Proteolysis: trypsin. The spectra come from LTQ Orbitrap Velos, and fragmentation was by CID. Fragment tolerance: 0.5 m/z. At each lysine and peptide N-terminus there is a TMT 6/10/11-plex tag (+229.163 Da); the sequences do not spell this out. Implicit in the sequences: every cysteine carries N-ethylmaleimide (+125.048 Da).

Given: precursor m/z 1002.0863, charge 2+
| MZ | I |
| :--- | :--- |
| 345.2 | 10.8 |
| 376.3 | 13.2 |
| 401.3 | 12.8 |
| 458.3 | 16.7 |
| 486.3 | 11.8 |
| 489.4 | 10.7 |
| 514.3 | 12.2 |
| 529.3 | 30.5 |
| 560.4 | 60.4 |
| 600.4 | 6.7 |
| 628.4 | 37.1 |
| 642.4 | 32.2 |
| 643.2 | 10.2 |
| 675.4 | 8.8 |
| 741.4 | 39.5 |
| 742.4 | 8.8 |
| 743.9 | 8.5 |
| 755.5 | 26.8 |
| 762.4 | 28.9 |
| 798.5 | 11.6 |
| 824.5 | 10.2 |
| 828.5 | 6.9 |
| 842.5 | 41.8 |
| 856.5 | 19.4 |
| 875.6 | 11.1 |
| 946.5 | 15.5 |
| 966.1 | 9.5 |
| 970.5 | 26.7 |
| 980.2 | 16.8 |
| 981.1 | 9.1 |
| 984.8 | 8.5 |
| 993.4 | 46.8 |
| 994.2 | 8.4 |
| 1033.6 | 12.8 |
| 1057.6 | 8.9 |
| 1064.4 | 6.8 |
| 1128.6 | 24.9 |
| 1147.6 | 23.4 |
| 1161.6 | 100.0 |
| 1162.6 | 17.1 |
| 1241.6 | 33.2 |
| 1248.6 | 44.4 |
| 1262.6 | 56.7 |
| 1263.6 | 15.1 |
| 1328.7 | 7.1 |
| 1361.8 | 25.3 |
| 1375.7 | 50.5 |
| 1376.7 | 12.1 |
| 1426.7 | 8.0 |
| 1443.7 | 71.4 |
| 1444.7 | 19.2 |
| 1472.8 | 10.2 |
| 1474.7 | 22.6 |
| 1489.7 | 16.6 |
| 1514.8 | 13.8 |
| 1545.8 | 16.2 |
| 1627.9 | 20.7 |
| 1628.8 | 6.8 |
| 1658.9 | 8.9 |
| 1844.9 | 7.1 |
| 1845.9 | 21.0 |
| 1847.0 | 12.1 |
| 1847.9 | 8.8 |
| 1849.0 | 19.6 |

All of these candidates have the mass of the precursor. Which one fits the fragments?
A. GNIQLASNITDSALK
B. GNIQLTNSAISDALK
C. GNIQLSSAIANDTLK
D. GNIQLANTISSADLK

Final answer: B, GNIQLTNSAISDALK. Count of matched b and y ions: 15 for A, 25 for B, 13 for C and 15 for D.

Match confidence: 99%
Fragment ions:
mz,ion
376.3,y1
401.3,b2
486.3,a3
489.4,y2
514.3,b3
560.4,y3
642.4,b4
643.2,b4 iso1
675.4,y4
755.5,b5
762.4,y5
828.5,a6
856.5,b6
875.6,y6
946.5,y7
970.5,b7
993.4,prec-H2O(2+)
1033.6,y8
1057.6,b8
1128.6,b9
1147.6,y9
1241.6,b10
1248.6,y10
1328.7,b11
1361.8,y11
1426.7,b12-NH3
1443.7,b12
1444.7,b12 iso1
1472.8,y12-NH3
1489.7,y12
1514.8,b13
1627.9,b14
1628.8,b14 iso1